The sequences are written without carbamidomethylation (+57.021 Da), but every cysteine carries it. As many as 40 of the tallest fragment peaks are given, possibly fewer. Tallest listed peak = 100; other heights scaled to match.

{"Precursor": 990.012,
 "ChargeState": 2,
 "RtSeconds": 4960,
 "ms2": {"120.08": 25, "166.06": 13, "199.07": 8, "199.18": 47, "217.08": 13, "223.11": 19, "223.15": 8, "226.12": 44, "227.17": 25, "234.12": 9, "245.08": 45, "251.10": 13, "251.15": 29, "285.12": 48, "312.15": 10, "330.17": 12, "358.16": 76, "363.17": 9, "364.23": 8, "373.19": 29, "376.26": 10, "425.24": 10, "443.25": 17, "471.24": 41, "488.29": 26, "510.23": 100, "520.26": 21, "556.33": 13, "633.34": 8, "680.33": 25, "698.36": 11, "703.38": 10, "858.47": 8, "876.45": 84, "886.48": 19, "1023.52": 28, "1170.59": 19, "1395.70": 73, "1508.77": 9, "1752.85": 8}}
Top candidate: IIN[+0.9840]ELPQFFPVGLPQHE (secure)
Modified residues: deamidation on N3 | Elemental formula: C94H139N21O26 | Calculated monoisotopic mass: 1978.0200 Da | Intensity explained: 77% | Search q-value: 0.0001 | Taxon: Mus musculus | Measured neutral mass: 1978.009 Da
Peaks accounted for:
285.12 → y2
510.23 → y4
680.33 → y6
876.45 → y8
1023.52 → y9
1170.59 → y10
1395.70 → y12
698.36 → y12(2+)
1508.77 → y13
1752.85 → y15
227.17 → b2
471.24 → b4
199.18 → a2
443.25 → a4
217.08 → int(N[+0.9840]E-28)
226.12 → int(PQ)
245.08 → int(N[+0.9840]E)
358.16 → int(IN[+0.9840]E)
363.17 → int(PQH)
373.19 → int(PQF)
520.26 → int(PQFF)
120.08 → immonium F

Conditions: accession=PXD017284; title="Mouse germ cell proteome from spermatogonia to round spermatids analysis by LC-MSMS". Taxonomy: Mus musculus. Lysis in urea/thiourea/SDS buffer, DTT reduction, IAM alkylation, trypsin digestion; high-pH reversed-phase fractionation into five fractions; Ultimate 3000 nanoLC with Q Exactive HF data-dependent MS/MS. Conditions of this sample: material: male germ cells; fraction: fraction 3. The digest was prepared with trypsin. Acquisition: HCD on Q Exactive HF.